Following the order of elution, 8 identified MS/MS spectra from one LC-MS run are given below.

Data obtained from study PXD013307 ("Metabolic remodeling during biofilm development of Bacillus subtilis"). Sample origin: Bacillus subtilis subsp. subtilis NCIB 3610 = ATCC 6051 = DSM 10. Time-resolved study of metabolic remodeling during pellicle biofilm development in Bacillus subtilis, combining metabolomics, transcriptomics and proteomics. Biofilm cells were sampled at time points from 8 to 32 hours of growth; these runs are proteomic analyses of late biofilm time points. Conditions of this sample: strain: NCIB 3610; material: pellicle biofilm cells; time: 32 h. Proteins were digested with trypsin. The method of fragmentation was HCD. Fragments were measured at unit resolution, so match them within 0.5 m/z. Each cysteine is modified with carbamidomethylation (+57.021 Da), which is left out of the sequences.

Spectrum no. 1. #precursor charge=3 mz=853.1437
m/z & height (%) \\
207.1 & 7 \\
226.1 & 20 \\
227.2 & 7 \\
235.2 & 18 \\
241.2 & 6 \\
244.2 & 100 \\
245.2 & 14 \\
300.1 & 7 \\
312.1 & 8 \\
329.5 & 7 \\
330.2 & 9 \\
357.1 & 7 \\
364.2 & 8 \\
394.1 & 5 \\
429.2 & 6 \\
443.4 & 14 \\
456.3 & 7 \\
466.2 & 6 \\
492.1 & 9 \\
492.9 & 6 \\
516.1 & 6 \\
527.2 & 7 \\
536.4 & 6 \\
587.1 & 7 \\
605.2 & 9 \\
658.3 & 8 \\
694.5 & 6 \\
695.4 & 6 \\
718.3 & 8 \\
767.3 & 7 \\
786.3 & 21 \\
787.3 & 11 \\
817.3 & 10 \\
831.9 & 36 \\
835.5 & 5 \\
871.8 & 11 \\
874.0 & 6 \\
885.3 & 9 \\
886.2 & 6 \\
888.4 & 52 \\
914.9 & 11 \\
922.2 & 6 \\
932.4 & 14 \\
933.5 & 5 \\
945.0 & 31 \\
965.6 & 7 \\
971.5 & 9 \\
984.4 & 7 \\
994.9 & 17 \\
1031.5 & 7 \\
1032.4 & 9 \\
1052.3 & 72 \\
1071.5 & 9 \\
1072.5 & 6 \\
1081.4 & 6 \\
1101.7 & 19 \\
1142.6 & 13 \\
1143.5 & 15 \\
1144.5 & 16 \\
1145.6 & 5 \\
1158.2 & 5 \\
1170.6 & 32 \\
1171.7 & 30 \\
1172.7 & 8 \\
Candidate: RVMEAAQVVSVPHEQLIVDVIPK
Estimated probability: 99%
Explained peaks: 226.1 (y2-H2O); 244.2 (y2); 357.1 (y3); 443.4 (b8^2); 456.3 (y4); 516.1 (b4); 536.4 (b10^2); 587.1 (b5); 658.3 (b6); 767.3 (b14^2); 786.3 (b7); 831.9 (b15^2); 885.3 (b8); 886.2 (b8 isotope); 888.4 (b16^2); 984.4 (b9); 1071.5 (b10); 1072.5 (b10 isotope); 1142.6 (y21-H2O^2 or a11); 1170.6 (b11); 1171.7 (b11 isotope)

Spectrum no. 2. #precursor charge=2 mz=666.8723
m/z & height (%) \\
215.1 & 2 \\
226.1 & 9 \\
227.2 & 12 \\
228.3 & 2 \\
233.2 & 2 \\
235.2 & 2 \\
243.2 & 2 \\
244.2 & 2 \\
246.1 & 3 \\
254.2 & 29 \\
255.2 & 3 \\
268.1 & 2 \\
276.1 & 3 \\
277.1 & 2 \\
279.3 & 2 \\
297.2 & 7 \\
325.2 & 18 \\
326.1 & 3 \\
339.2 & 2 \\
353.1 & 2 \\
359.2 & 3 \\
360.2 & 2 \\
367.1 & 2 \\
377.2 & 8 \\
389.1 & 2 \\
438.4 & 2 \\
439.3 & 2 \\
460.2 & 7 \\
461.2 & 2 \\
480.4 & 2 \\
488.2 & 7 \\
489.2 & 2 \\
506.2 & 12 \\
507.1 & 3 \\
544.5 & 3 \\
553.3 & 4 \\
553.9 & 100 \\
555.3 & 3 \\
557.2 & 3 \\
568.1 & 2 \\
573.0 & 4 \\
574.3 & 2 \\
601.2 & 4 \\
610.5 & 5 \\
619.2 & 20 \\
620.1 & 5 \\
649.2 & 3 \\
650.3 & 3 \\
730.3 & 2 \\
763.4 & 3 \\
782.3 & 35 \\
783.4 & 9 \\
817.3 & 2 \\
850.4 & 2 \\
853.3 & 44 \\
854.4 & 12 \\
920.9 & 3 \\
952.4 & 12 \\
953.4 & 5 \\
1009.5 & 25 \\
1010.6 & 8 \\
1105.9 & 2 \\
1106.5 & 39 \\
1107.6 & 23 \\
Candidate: ILPGVAYLEMAR
Estimated probability: 99%
Explained peaks: 227.2 (b2); 246.1 (y2); 359.2 (y3-H2O); 377.2 (y3); 480.4 (b5); 488.2 (y4-H2O); 506.2 (y4); 507.1 (y4 isotope); 553.9 (y10^2); 610.5 (y11^2); 619.2 (y5); 620.1 (y5 isotope); 782.3 (y6); 783.4 (y6 isotope); 853.3 (y7); 854.4 (y7 isotope); 952.4 (y8); 953.4 (y8 isotope); 1009.5 (y9); 1010.6 (y9 isotope); 1106.5 (y10); 1107.6 (y10 isotope)

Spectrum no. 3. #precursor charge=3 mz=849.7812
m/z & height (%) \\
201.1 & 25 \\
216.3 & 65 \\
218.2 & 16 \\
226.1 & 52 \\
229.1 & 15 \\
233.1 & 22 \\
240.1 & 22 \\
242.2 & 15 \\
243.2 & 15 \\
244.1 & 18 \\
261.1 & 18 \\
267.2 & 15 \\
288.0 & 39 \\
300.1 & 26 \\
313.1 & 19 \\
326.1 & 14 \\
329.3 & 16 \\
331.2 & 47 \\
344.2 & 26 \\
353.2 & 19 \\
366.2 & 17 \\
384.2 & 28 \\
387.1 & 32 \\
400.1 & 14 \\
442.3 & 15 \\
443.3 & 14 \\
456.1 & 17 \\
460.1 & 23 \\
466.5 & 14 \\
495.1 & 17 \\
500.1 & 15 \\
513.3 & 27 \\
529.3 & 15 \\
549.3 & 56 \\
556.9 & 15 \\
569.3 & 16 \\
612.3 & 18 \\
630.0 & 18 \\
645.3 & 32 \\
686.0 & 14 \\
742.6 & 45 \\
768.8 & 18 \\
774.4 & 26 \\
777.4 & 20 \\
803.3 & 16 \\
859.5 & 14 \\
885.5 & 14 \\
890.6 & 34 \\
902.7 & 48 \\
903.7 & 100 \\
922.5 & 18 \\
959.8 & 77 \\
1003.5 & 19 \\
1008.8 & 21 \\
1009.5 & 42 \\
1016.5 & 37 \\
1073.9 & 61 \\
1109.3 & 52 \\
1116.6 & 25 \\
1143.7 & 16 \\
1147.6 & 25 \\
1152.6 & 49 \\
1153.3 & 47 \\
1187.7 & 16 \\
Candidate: GSVSAEVISLKAEEMIEEGKELAK
Estimated probability: 99%
Explained peaks: 201.1 (y2-NH3); 216.3 (a3); 218.2 (y2); 226.1 (b3-H2O); 244.1 (b3); 313.1 (b4-H2O or y3-H2O); 331.2 (y3); 384.2 (b5-H2O); 442.3 (y4-H2O); 460.1 (y4); 513.3 (b6-H2O); 612.3 (b7-H2O); 645.3 (y6); 774.4 (y7); 803.3 (y14^2); 859.5 (y15^2); 885.5 (y8-H2O); 903.7 (y8); 959.8 (y17^2); 1009.5 (y18^2); 1016.5 (y9); 1073.9 (y19^2); 1109.3 (y20^2 or b21^2); 1147.6 (y10); 1152.6 (y21^2)

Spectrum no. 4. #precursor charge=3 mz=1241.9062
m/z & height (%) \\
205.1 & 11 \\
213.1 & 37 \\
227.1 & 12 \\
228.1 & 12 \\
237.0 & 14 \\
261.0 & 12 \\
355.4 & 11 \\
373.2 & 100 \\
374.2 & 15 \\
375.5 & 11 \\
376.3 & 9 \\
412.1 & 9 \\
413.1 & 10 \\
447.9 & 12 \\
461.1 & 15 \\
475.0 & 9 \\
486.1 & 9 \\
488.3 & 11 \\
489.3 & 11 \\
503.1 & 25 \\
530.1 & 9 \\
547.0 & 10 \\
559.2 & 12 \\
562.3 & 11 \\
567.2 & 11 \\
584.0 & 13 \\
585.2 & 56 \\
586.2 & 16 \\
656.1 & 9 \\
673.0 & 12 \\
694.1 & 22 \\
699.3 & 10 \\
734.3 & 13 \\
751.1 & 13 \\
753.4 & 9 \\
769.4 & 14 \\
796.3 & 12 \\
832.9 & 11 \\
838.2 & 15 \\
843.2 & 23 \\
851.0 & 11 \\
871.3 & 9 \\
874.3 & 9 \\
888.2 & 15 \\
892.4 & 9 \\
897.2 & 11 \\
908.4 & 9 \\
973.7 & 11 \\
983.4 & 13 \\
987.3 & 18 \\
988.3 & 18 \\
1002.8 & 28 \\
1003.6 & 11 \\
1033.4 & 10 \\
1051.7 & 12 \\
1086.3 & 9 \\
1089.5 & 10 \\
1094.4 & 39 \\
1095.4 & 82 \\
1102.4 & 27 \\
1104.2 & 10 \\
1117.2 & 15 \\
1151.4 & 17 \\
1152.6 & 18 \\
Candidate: FGENMDGPWQM(ox)INPSPDVQLHVIDVSSEPDPEK
Estimated probability: 90%
Explained peaks: 205.1 (b2); 373.2 (y3); 374.2 (y3 isotope); 488.3 (y4); 585.2 (y5); 586.2 (y5 isotope); 694.1 (b6); 751.1 (b7); 987.3 (y9); 1094.4 (y20^2); 1102.4 (y10); 1151.4 (y21^2)

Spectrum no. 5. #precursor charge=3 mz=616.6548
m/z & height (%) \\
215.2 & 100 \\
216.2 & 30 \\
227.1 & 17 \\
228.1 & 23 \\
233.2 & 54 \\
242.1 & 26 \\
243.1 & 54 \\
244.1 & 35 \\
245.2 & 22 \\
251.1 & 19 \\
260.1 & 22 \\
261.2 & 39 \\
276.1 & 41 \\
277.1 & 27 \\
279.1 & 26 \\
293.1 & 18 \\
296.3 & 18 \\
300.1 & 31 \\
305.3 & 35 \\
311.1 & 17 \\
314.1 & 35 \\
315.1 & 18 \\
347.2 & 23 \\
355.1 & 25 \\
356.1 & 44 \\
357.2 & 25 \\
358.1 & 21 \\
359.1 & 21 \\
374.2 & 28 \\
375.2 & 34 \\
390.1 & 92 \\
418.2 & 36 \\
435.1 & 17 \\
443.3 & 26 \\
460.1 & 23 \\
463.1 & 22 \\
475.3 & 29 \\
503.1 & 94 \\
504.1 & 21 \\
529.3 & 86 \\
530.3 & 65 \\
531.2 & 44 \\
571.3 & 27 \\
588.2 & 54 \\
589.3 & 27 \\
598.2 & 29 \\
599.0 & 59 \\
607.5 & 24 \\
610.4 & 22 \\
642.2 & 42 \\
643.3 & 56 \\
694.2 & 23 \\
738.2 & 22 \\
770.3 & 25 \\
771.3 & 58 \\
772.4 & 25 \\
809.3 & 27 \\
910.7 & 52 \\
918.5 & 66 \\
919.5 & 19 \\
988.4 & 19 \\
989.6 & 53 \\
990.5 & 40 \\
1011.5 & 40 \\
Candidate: LADYFQVTTDYLLTGK
Estimated probability: 90%
Explained peaks: 300.1 (b3); 305.3 (y3); 418.2 (y4); 463.1 (b4); 610.4 (b5); 694.2 (y6); 738.2 (b6); 809.3 (y7); 1011.5 (y9)

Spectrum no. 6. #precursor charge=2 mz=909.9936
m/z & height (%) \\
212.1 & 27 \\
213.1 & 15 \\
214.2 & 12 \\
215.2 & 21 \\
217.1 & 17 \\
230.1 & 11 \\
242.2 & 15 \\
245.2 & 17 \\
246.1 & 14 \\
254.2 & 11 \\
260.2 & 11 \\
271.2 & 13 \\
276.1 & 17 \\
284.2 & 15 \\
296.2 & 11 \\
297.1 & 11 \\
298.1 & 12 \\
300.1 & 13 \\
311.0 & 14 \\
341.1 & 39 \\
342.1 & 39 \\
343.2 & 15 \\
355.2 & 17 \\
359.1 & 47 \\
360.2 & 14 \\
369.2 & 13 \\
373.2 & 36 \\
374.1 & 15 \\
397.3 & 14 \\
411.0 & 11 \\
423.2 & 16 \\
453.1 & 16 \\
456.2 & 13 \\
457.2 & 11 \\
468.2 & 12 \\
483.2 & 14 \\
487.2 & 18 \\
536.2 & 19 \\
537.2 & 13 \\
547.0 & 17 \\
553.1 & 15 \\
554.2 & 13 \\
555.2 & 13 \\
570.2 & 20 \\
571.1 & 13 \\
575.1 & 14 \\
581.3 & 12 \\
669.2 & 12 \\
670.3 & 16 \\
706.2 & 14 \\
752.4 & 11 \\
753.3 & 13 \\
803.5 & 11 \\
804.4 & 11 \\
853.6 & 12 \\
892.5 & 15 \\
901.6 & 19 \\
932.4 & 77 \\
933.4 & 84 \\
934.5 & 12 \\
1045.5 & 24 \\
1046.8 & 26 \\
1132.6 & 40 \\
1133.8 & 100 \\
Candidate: NPFQTVSLPEAVLTFR
Estimated probability: 99%
Explained peaks: 212.1 (b2); 341.1 (b3-H2O); 342.1 (b3-NH3); 359.1 (b3); 360.2 (b3 isotope); 423.2 (y3); 487.2 (b4); 536.2 (y4); 570.2 (b5-H2O); 669.2 (b6-H2O); 670.3 (b6-NH3); 804.4 (y14^2); 932.4 (y8); 1045.5 (y9); 1132.6 (y10)

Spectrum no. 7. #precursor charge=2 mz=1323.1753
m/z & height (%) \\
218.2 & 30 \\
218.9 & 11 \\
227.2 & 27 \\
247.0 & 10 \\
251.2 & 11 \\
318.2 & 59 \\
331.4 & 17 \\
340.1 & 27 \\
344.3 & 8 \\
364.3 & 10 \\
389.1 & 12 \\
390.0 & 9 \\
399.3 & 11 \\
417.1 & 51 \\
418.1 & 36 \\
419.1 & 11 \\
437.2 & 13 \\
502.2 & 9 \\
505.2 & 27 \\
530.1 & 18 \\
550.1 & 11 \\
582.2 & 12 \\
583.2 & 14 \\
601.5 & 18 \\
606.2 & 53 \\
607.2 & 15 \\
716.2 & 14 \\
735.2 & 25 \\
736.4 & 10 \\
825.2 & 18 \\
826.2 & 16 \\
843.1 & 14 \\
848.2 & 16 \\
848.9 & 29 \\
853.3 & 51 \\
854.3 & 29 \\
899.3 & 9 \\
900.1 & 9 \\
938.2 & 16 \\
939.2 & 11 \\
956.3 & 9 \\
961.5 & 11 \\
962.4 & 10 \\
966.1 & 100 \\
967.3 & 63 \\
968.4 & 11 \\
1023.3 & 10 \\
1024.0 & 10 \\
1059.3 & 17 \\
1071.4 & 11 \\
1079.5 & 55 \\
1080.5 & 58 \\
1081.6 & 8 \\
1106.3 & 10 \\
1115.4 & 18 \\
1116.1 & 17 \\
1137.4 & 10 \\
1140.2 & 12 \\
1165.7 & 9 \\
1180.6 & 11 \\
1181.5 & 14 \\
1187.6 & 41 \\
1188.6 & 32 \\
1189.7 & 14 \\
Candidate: DMAVLADHLITDYPEILETSSIAK
Estimated probability: 99%
Explained peaks: 218.2 (y2); 247.0 (b2); 318.2 (b3); 331.4 (y3); 389.1 (a4); 417.1 (b4); 502.2 (a5); 505.2 (y5); 530.1 (b5); 583.2 (b6-H2O); 601.5 (b6); 606.2 (y6); 607.2 (y6 isotope); 716.2 (b7); 735.2 (y7); 736.4 (y7 isotope); 825.2 (a8); 853.3 (b8); 854.3 (b8 isotope); 961.5 (y9); 1079.5 (b10); 1180.6 (b11); 1187.6 (y11); 1188.6 (y11 isotope)

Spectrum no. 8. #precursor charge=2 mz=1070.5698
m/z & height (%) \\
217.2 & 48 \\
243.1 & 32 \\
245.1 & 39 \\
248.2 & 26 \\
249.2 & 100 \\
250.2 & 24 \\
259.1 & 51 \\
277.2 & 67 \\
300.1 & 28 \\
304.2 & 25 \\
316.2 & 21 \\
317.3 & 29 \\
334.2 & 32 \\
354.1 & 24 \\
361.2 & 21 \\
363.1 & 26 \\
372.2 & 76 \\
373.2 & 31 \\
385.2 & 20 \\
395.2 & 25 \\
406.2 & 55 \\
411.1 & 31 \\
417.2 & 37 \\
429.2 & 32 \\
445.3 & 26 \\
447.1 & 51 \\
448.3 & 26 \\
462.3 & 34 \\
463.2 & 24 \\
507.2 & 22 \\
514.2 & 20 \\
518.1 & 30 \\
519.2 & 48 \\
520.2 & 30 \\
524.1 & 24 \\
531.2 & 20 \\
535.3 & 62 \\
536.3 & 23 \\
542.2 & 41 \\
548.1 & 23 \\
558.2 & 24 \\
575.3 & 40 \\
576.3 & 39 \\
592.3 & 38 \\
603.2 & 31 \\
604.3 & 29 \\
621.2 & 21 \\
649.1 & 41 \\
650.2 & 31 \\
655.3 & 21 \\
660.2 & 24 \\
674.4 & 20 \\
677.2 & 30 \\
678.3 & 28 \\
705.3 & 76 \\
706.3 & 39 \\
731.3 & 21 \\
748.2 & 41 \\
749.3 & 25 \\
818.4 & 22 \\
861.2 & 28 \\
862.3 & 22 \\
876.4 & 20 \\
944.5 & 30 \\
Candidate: YIEELGLPAYDAMVLTLTK
Estimated probability: 99%
Explained peaks: 248.2 (y2); 249.2 (a2); 259.1 (b2-H2O); 277.2 (b2); 361.2 (y3); 406.2 (b3); 445.3 (y4-NH3); 462.3 (y4); 507.2 (a4); 535.3 (b4); 536.3 (b4 isotope); 575.3 (y5); 674.4 (y6); 705.3 (b6); 706.3 (b6 isotope); 818.4 (b7); 876.4 (y8)